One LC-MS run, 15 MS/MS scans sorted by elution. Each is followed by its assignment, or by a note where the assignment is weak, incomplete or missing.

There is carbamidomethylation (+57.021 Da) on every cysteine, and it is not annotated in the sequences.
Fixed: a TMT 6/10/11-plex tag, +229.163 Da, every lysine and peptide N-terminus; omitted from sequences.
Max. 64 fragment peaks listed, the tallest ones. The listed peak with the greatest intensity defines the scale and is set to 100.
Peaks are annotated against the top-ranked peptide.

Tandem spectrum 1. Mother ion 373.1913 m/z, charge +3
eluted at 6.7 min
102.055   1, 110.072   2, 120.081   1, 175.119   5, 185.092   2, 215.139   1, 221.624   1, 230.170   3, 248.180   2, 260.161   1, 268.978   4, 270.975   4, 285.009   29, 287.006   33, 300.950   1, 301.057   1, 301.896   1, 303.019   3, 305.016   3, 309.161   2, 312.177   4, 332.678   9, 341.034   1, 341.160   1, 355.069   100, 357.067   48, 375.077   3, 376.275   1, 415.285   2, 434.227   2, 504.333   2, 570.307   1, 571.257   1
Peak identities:
  175.119 y1 +R
  312.177 y2 +H
  571.257 y5 +GSD
  434.227 b2 +M[Oxidation]G
  110.072 immonium H
  230.170 tag ion
What it could be:
#1 M[Oxidation]GIGSDHR: 90%
Precursor error: -2.5 ppm; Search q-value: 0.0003; Measured neutral mass: 1116.552 Da

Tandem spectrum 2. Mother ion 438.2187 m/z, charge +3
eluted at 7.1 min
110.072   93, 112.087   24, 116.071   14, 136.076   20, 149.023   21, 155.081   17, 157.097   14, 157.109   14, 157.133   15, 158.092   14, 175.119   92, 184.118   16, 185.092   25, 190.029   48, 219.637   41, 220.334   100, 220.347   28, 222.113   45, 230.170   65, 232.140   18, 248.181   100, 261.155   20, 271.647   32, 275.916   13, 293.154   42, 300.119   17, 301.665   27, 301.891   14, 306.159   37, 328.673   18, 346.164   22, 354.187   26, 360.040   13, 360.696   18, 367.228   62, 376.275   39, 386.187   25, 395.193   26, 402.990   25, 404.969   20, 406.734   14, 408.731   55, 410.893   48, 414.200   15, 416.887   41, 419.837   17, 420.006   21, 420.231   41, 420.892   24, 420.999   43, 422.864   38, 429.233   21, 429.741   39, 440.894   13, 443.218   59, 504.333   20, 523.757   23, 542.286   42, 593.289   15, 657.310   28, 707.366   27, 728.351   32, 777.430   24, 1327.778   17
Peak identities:
  175.119 y1 +R
  306.159 y2 +M
  443.218 y3 +H
  222.113 y3²⁺
  542.286 y4 +V
  271.647 y4²⁺
  657.310 y5 +D
  728.351 y6 +A
  367.228 b1 +H
  184.118 b1²⁺
  219.637 b2²⁺ +A
  293.154 b3²⁺ +M[Oxidation]
  328.673 b4²⁺ +A
  386.187 b5²⁺ +D
  157.109 y1-H2O
  158.092 y1-NH3
  707.366 b5-CH4SO
  416.887 prec-CH4SO³⁺
  110.072 immonium H
  112.087 immonium R-NH3
  230.170 tag ion
What it could be:
#1 HAM[Oxidation]ADVHMR: 99%
Precursor error: -2.8 ppm; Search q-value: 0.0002; Measured neutral mass: 1311.634 Da

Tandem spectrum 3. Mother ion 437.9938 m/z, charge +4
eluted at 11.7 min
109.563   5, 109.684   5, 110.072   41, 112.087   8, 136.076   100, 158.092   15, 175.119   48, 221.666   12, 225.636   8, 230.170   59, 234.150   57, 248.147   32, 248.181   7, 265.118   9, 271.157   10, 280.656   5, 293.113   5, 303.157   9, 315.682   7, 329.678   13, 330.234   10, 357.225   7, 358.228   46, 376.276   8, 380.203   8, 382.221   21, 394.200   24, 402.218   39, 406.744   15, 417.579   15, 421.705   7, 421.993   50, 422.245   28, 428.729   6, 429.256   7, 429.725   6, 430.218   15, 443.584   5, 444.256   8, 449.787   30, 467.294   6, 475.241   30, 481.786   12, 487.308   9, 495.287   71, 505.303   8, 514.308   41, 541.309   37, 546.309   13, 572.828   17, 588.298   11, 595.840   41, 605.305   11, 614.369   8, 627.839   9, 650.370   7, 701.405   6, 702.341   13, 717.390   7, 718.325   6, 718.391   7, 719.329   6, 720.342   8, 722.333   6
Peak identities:
  175.119 y1 +R
  605.305 y5
  303.157 y5²⁺
  481.786 y6²⁺ +K
  546.309 y7²⁺ +E
  627.839 y8²⁺ +Y
  358.228 b1 +Q
  495.287 b2 +H
  248.147 b2²⁺
  329.678 b3²⁺ +Y
  394.200 b4²⁺ +E
  572.828 b5²⁺ +K
  382.221 b5³⁺
  443.584 b7³⁺ +PS
  158.092 y1-NH3
  357.225 y3-CH4SO
  444.256 y4-CH4SO
  541.309 y5-CH4SO
  271.157 y5-CH4SO²⁺
  449.787 y6-CH4SO²⁺
  514.308 y7-CH4SO²⁺
  595.840 y8-CH4SO²⁺
  330.234 a1
  467.294 a2
  421.993 prec-CH4SO⁴⁺
  265.118 int(YE-CO)
  293.113 int(YE)
  487.308 int(EK)
  650.370 int(YEK)
  110.072 immonium H
  112.087 immonium R-NH3
  136.076 immonium Y
  230.170 tag ion
  422.245 prec-CH4SO⁴⁺ iso1
What it could be:
#1 QHYEKPSVM[Oxidation]R: 99%
Precursor error: +0.9 ppm; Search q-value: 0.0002; Measured neutral mass: 1747.946 Da

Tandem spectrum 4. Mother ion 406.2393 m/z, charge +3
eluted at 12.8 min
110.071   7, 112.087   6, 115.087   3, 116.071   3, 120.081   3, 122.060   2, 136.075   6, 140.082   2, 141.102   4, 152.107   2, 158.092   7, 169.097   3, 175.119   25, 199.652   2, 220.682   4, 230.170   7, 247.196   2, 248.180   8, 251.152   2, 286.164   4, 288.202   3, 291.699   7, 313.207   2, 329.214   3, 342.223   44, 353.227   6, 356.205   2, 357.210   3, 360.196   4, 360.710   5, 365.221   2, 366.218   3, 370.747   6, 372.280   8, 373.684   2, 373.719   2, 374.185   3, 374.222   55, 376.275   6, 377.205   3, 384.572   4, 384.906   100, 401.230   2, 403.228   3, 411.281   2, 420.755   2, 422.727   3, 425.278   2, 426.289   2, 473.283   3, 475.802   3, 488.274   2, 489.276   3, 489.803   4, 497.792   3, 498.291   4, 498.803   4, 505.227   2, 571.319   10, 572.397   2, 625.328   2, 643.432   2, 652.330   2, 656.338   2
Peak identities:
  175.119 y1 +R
  403.228 y3 +VE
  571.319 y5 +PA
  286.164 y5²⁺
  420.755 y7²⁺ +IR
  377.205 b1 +M[Oxidation]
  158.092 y1-NH3
  426.289 b2-CH4SO
  384.906 prec-CH4SO³⁺
  112.087 immonium R-NH3
  230.170 tag ion
What it could be:
#1 M[Oxidation]IRPAVER: 90%
Precursor error: +0.0 ppm; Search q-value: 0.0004; Measured neutral mass: 1215.696 Da

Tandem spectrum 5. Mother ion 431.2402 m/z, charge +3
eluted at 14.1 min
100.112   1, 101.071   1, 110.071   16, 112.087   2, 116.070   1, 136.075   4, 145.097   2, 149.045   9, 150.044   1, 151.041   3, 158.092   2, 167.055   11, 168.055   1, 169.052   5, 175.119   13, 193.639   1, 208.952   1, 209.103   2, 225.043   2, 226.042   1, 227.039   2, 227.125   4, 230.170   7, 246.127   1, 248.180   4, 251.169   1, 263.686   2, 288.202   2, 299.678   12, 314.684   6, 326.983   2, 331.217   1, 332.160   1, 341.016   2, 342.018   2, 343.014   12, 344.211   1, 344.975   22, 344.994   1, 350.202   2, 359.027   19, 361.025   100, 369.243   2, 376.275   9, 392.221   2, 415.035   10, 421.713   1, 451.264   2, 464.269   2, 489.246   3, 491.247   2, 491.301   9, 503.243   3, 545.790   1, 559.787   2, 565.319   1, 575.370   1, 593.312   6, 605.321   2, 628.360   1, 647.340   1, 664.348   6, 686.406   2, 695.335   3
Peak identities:
  376.275 y1 +K
  491.301 y2 +D
  628.360 y3 +H
  314.684 y3²⁺
  350.202 y4²⁺ +A
  464.269 b2 +SF
  593.312 b3 +E
  664.348 b4 +A
  565.319 a3
  110.071 immonium H
  230.170 tag ion
What it could be:
#1 SFEAHDK: 99%
Precursor error: +1.1 ppm; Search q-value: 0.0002; Measured neutral mass: 1290.699 Da

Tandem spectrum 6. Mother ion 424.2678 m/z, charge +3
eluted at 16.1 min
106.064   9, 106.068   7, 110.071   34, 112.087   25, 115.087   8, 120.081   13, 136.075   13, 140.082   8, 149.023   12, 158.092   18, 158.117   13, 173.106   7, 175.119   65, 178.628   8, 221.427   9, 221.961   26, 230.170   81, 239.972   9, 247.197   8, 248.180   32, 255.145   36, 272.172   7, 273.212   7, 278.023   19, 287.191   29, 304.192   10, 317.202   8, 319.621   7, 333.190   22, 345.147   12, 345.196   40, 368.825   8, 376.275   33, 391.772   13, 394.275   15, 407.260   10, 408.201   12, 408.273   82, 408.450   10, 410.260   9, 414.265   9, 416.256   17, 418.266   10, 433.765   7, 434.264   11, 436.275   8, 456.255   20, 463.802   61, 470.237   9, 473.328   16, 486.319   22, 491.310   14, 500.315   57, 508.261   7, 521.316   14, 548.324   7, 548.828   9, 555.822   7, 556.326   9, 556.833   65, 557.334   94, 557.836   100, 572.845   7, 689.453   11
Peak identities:
  175.119 y1 +R
  272.172 y2 +P
  456.255 y4 +PS
  407.260 y5²⁺ +K
  463.802 y6²⁺ +L
  345.196 b1 +D
  408.273 b3²⁺ +LK
  500.315 b5²⁺ +PS
  158.092 y1-NH3
  255.145 y2-NH3
  491.310 b5-H2O²⁺
  317.202 a1
  418.266 prec-H2O³⁺
  112.087 immonium R-NH3
  230.170 tag ion
What it could be:
#1 DLKPSPR: 95%
Precursor error: +0.4 ppm; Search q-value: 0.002; Measured neutral mass: 1269.782 Da

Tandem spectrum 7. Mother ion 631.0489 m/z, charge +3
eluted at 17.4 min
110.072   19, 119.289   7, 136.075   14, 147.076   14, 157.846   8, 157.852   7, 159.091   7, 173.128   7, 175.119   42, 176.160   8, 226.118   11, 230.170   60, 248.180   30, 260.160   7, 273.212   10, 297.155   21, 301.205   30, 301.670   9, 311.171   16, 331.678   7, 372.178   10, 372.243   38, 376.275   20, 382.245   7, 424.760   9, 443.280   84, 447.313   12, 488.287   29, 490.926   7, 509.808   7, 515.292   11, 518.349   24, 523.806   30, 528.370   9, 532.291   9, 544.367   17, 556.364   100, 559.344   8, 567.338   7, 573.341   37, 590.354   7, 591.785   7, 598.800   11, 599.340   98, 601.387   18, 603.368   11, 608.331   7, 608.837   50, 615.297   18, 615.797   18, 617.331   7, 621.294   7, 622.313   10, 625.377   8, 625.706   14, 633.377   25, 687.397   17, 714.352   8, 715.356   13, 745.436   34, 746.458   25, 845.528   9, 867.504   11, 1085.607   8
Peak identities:
  376.275 y1 +K
  447.313 y2 +A
  518.349 y3 +A
  633.377 y4 +D
  746.458 y5 +I
  845.528 y6 +V
  488.287 b6²⁺
  523.806 b7²⁺ +A
  573.341 b8²⁺ +V
  687.397 b10²⁺ +ID
  515.292 b7-NH3²⁺
  625.377 prec-NH3³⁺
  110.072 immonium H
  230.170 tag ion
  625.706 prec-NH3³⁺ iso1
What it could be:
#1 RVPQHQAVIDAAK: 99%
Precursor error: +2.3 ppm; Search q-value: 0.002; Measured neutral mass: 1890.125 Da

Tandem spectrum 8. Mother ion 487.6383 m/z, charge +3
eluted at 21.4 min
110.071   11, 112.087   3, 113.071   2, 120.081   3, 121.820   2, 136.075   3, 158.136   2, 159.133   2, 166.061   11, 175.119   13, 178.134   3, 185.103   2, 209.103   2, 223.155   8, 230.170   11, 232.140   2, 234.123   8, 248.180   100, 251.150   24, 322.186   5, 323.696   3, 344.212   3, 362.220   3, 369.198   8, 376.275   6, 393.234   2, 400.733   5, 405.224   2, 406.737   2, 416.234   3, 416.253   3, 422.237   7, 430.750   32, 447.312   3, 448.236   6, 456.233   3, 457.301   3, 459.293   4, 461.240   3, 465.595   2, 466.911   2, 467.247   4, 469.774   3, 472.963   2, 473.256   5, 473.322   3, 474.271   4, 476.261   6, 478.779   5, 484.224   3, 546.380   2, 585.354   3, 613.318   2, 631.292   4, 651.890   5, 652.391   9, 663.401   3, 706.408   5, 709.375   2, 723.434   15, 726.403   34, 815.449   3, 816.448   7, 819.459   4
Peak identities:
  376.275 y1 +K
  447.312 y2 +A
  546.380 y3 +V
  393.234 b1 +Y
  323.696 b3²⁺ +PR
  112.087 immonium R-NH3
  136.075 immonium Y
  230.170 tag ion
What it could be:
#1 YPRPTAVAK: 90%
Precursor error: +1.0 ppm; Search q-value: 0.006; Measured neutral mass: 1459.893 Da
Another precursor seems to contribute: NLQTM[Oxidation]FDHGR (3+), giving y1 175.119, y2 232.140, y3 369.198, y4 484.224, b3 585.354, y5 631.292

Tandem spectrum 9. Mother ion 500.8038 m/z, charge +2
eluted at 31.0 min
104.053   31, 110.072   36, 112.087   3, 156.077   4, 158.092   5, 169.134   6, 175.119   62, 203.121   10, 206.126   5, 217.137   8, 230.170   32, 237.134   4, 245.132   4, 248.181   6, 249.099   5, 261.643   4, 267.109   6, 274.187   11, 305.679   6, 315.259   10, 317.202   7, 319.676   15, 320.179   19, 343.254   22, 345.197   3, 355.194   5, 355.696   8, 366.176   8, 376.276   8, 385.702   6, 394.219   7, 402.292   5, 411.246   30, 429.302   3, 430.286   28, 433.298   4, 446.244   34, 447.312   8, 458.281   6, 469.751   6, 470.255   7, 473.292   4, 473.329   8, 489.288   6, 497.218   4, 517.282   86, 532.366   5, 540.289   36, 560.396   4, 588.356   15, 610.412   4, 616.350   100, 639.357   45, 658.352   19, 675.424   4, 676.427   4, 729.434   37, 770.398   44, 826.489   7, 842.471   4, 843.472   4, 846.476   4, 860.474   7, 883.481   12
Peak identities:
  175.119 y1 +R
  658.352 y6
  343.254 b1 +L
  610.412 b4 +PGL
  826.489 b6 +TD
  158.092 y1-NH3
  315.259 a1
  112.087 immonium R-NH3
  230.170 tag ion
What it could be:
#1 LPGLTDR: 65%
#2 something unlisted: 35%
Measured neutral mass: 999.593 Da
Another precursor seems to contribute: TDAVIMVEHVR (3+), giving y2 274.187, y3 411.246, b2 446.244, b3 517.282, y4 540.289, b4 616.350, y5 639.357, b5 729.434, y6 770.398, b6 860.474, y7 883.481

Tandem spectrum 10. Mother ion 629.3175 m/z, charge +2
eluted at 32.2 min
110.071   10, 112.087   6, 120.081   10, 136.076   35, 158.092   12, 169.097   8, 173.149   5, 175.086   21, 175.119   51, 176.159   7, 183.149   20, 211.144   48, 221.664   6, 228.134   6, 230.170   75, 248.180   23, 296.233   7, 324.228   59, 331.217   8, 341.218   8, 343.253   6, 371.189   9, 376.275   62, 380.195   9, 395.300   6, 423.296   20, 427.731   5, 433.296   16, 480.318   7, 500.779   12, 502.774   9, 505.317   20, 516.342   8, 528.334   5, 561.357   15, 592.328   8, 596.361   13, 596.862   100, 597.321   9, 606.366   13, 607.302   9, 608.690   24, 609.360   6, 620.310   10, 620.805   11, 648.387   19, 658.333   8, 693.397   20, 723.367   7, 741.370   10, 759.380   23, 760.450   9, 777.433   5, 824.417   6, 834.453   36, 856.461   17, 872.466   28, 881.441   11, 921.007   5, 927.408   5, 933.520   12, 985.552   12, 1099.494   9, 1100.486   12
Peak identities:
  175.119 y1 +R
  927.408 y7
  331.217 b1 +T
  592.328 b3 +FN
  158.092 y1-NH3
  620.310 prec-H2O²⁺
  620.805 prec-NH3²⁺
  112.087 immonium R-NH3
  120.081 immonium F
  230.170 tag ion
What it could be:
#1 TFNM[Oxidation]TGWR: 60%
#2 TFNMTGW[Oxidation]R: 30%
Measured neutral mass: 1256.620 Da

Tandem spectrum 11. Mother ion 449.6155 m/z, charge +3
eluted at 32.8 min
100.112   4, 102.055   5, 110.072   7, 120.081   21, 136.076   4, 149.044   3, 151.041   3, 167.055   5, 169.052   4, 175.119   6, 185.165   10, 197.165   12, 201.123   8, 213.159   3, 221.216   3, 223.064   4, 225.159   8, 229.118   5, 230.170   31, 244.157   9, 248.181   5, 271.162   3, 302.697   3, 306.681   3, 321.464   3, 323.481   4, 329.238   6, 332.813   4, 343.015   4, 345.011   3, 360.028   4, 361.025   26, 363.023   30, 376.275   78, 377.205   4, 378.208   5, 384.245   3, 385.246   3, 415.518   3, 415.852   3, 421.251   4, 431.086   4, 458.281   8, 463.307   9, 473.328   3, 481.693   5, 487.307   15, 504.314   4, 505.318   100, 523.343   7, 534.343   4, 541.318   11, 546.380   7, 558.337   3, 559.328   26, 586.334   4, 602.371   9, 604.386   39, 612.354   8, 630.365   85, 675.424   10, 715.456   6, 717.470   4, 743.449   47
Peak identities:
  376.275 y1 +K
  505.318 y2 +E
  604.386 y3 +V
  302.697 y3²⁺
  717.470 y4 +L
  329.238 b1 +V
  458.281 b2 +E
  559.328 b3 +T
  630.365 b4 +A
  743.449 b5 +L
  487.307 y2-H2O
  244.157 y2-H2O²⁺
  541.318 b3-H2O
  612.354 b4-H2O
  602.371 a4
  715.456 a5
  185.165 int(LV-CO)
  201.123 int(VE-CO)
  213.159 int(LV)
  229.118 int(VE)
  385.246 int(TALV)
  102.055 immonium E
  230.170 tag ion
What it could be:
#1 VETALVEK: 99%
Precursor error: +1.8 ppm; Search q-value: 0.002; Measured neutral mass: 1345.825 Da

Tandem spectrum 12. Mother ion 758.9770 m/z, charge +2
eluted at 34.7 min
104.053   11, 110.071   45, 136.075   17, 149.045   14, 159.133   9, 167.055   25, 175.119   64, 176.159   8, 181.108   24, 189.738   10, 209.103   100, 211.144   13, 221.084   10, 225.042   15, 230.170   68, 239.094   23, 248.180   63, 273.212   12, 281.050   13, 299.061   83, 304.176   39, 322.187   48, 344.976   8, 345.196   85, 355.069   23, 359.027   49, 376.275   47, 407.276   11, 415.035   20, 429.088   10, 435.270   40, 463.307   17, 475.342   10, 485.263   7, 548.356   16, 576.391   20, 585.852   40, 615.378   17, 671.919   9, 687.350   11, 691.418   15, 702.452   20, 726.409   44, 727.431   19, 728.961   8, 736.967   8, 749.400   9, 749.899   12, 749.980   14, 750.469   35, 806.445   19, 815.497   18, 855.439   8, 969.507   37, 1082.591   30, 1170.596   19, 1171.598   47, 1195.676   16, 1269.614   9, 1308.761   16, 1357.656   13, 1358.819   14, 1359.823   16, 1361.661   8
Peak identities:
  175.119 y1 +R
  815.497 y7
  702.452 b2 +KD
  615.378 b7²⁺
  671.919 b8²⁺ +I
  750.469 prec-NH3²⁺
  230.170 tag ion
What it could be:
#1 KDELLTAIR: 90%
Precursor error: +0.3 ppm; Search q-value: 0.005; Measured neutral mass: 1515.939 Da

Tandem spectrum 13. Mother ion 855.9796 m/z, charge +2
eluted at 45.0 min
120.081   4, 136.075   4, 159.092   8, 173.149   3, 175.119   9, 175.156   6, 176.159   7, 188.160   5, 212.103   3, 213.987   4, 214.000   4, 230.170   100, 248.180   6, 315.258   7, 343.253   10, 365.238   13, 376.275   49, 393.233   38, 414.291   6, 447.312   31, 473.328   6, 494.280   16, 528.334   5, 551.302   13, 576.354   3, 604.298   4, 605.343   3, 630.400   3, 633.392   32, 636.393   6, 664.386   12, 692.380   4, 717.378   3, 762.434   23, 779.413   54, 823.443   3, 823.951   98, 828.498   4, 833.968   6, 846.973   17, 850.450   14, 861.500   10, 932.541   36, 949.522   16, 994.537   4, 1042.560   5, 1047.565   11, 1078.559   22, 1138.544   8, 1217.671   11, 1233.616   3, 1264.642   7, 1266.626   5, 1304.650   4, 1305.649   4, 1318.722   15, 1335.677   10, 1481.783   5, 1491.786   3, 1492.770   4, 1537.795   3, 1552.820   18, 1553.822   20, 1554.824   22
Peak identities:
  376.275 y1 +K
  447.312 y2 +A
  633.392 y3 +W
  762.434 y4 +E
  861.500 y5 +V
  932.541 y6 +A
  1047.565 y7 +D
  1217.671 y9 +GL
  1318.722 y10 +T
  393.233 b1 +Y
  494.280 b2 +T
  551.302 b3 +G
  664.386 b4 +L
  779.413 b5 +D
  850.450 b6 +A
  949.522 b7 +V
  1078.559 b8 +E
  1264.642 b9 +W
  1335.677 b10 +A
  365.238 a1
  636.393 a4
  846.973 prec-H2O²⁺
  136.075 immonium Y
  159.092 immonium W
  230.170 tag ion
What it could be:
#1 YTGLDAVEWAK: 99%
Precursor error: +3.1 ppm; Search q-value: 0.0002; Measured neutral mass: 1709.945 Da

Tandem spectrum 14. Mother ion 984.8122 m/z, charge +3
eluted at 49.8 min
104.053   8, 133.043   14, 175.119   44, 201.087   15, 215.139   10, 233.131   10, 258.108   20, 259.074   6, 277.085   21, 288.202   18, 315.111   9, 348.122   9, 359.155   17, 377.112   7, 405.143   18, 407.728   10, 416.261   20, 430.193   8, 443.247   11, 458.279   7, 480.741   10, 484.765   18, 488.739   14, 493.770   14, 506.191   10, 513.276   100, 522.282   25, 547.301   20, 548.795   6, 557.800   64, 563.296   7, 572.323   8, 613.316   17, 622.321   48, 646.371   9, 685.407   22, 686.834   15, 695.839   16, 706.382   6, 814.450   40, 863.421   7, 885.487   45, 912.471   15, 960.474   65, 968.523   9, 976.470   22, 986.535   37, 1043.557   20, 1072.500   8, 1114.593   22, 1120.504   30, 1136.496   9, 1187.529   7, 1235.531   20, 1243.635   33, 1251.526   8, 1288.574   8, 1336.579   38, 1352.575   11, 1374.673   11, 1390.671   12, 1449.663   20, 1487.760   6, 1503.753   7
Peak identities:
  175.119 y1 +R
  288.202 y2 +I
  416.261 y3 +Q
  547.301 y4 +M
  646.371 y5 +V
  863.421 y7 +GC
  960.474 y8 +P
  480.741 y8²⁺
  1120.504 y9 +C
  1235.531 y10 +D
  1336.579 y11 +T
  1449.663 y12 +I
  458.279 b2 +LD
  572.323 b3 +N
  685.407 b4 +I
  814.450 b5 +E
  885.487 b6 +A
  986.535 b7 +T
  1043.557 b8 +G
  1114.593 b9 +A
  1243.635 b10 +E
  1390.671 b11 +M[Oxidation]
  1503.753 b12 +I
  968.523 b7-H2O
  201.087 int(EA)
  215.139 int(IT)
  258.108 int(GAE)
  259.074 int(EM[Oxidation]-H2O)
  277.085 int(EM[Oxidation])
  315.111 int(CPG)
  348.122 int(AEM[Oxidation])
  359.155 int(EATG)
  377.112 int(TDC)
  405.143 int(GAEM[Oxidation])
  443.247 int(IITD)
  104.053 immonium M
  133.043 immonium C(cam)
What it could be:
#1 LDNIEATGAEM[Oxidation]IITDCPGCVMQIR: 99%
Precursor error: +2.8 ppm; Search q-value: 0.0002; Measured neutral mass: 2951.415 Da

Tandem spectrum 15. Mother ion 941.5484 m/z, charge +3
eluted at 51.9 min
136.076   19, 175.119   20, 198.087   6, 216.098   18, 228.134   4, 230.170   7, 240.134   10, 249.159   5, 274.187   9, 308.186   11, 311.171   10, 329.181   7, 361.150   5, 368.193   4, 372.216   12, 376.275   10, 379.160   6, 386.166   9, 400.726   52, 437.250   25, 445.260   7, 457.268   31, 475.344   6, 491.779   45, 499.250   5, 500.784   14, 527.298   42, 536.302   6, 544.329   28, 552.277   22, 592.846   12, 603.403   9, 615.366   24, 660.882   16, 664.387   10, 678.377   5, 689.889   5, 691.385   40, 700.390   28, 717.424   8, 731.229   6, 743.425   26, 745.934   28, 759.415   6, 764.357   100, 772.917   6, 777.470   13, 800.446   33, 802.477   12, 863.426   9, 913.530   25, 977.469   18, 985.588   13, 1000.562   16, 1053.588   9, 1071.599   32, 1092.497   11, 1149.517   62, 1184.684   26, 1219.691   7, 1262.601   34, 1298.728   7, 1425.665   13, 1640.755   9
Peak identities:
  376.275 y1 +K
  475.344 y2 +V
  603.403 y3 +Q
  985.588 y7
  1219.691 y9 +FS
  660.882 b7²⁺
  717.424 b8²⁺ +L
  745.934 b9²⁺ +G
  802.477 b10²⁺ +I
  743.425 y12-NH3²⁺
  230.170 tag ion
What it could be:
#1 KEFEVTQLGIFSPDAVQVK: 90%
Precursor error: +1.3 ppm; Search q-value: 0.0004; Measured neutral mass: 2821.623 Da
Another precursor seems to contribute: SGAVAQGLSAINTYIGDNVPDDYVR (3+), giving y1 175.119, y2 274.187, y3 437.250, b3 445.260, b4 544.329, y4 552.277, b5 615.366, y6 764.357, b7 800.446, y7 863.426, b8 913.530, y8 977.469, b9 1000.562, b10 1071.599, y9 1092.497, y10 1149.517, b11 1184.684, y11 1262.601, b12 1298.728, y12 1425.665, y14 1640.755

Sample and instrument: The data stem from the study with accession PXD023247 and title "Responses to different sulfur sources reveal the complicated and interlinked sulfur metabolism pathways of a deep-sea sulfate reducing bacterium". The sample was obtained from Oceanidesulfovibrio marinus. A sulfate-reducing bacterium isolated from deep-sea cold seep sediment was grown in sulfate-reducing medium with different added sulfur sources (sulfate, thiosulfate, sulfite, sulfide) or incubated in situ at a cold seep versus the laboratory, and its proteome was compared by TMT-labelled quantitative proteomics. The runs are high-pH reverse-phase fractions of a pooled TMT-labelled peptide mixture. Proteins were digested with trypsin. Instrument used: Q Exactive Plus. Fragmentation used: HCD.